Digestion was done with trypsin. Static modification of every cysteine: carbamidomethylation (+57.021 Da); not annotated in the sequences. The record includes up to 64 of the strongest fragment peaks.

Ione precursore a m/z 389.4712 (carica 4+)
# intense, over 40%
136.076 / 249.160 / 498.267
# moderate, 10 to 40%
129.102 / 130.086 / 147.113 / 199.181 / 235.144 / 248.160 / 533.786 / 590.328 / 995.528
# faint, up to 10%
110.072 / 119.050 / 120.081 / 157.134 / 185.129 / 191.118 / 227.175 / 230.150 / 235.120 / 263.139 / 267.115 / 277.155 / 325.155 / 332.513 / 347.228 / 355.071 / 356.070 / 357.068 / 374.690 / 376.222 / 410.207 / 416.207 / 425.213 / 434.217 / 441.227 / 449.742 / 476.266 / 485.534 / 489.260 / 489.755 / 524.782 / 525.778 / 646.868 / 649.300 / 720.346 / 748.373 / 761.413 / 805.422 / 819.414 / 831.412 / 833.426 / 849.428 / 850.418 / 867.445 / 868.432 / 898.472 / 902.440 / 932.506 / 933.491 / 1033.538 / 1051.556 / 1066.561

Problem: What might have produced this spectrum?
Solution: IYNAKNYALKTQK
Conf.: 90%

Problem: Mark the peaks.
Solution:
* 129.10 = y1-H2O
* 130.09 = y1-NH3
* 136.08 = immonium Y
* 147.11 = y1
* 157.13 = int(AL-CO)
* 185.13 = int(AL)
* 230.15 = y6+++
* 249.16 = a2
* 277.16 = b2
* 376.22 = y3
* 425.21 = b7-H2O++
* 434.22 = b7++
* 590.33 = b5
* 849.43 = b7-H2O
* 850.42 = b7-NH3
* 867.45 = b7
* 1033.54 = b9-H2O
* 1051.56 = b9

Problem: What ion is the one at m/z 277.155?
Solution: Identity of m/z 277.155: b2 - the first 2 residues (IY), charge 1+.

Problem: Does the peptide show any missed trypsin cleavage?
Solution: 2 (after K5 and K10).